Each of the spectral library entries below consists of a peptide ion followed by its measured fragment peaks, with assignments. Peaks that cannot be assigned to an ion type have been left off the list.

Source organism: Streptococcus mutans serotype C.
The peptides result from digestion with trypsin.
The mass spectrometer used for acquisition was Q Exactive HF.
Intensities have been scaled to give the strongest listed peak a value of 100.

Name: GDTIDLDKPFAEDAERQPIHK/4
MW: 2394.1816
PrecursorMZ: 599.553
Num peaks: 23
173.056 13 b2
256.092 17 b3-H2O
266.161 20 y2-H2O
274.103 28 b3
284.171 29 y2
330.165 9 DTI internal
341.181 25 DKP internal
369.176 6 b4-H2O
489.777 12 y8^2
494.312 8 y4
670.341 28 y17^3
708.039 6 y18^3
720.865 15 y12^2
760.387 23 y13-H2O^2
769.391 92 y13^2
833.439 12 y14^2
890.954 14 y15^2
937.462 100 b9-H2O
978.551 7 y8
1005.014 6 y17^2
1005.511 10 y17^2 M+1
1093.574 5 y9
1293.654 7 y11
Match confidence: confident